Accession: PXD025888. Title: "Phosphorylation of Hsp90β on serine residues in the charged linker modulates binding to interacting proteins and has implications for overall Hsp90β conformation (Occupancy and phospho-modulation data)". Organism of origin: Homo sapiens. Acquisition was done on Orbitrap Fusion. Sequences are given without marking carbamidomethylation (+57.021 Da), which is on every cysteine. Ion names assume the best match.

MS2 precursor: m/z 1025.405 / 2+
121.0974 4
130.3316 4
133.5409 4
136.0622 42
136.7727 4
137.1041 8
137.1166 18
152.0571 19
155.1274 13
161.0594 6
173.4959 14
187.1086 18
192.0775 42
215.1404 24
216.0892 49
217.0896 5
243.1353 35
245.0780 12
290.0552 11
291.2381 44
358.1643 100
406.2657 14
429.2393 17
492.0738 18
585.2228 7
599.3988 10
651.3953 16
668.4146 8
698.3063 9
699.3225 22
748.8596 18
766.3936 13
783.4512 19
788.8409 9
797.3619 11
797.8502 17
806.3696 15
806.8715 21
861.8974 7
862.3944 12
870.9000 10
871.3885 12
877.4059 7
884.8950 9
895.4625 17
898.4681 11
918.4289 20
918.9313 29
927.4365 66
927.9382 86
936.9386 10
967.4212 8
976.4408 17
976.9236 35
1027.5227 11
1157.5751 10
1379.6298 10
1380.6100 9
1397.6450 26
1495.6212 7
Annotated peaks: y1+ +K(+8.01) 155.1274, y2+ +K(+8.01) 291.2381, y3+ +D 406.2657, y5+ +GK(+8.01) 599.3988, y6+ +S(+79.97) 766.3936, b2+ +IE 243.1353, b3+ +D 358.1643, y1-H2O+ 137.1166, y6-H3PO4+ 668.4146, y7-H3PO4+ 783.4512, y8-H3PO4+ 898.4681, y9-H3PO4+ 1027.5227, y13-H3PO4+ 1495.6212, y14-H3PO4++ 797.8502, b7-H3PO4+ 698.3063, a2+ 215.1404
Proposed peptide: IEDVGS(+79.97)DEEDDS(+79.97)GK(+8.01)DK(+8.01)K(+8.01)
Probability correct: 99%
Modified residues: phosphorylation on S6, phosphorylation on S12, a heavy SILAC label on K14, a heavy SILAC label on K16 and a heavy SILAC label on K17 | Chemical formula: C56[13C]18H122N14[15N]6O42P2 | Intensity explained: 31% | Bonds covered: 7 of 16 | Measured neutral mass: 2048.795 Da | Order taken from the database: I1-E2, V4-D11, G13-K14